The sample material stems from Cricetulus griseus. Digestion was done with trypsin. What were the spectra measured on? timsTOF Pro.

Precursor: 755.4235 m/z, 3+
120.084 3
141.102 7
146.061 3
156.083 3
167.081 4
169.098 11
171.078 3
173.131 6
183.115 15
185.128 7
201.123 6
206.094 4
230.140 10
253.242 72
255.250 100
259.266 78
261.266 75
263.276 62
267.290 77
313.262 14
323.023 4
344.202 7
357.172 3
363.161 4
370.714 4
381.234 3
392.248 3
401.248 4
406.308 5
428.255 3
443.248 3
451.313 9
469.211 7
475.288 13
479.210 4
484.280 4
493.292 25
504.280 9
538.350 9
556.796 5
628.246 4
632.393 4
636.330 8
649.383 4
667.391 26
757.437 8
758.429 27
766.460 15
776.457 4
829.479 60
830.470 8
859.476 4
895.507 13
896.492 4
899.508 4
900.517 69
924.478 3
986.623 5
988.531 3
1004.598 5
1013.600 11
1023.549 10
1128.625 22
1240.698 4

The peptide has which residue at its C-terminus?
That is lysine (K).

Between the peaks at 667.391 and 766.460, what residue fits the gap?
Here the gap is 99.069, a match for valine (V) with its residue mass of 99.068.

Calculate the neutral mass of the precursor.
Multiplying (m/z − 1.00728) by 3 gives a neutral mass of 2263.249 Da.

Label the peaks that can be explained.
451.313 y1, 538.350 y2, 667.391 y3, 766.460 y4, 895.507 y5, 1023.549 y6, 392.248 b1, 493.292 b2, 758.429 b5, 829.479 b6, 900.517 b7, 1013.600 b8, 1128.625 b9, 649.383 y3-H2O, 475.288 b2-H2O

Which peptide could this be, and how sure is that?
(+304.21)-STPPAAALDLQEVESK(+304.21) - 99%

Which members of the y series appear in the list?
y1, y2, y3, y4, y5 and y6.

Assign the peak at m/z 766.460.
mz=766.460; ion=y4; description=the last 4 residues (VESK), charge 1+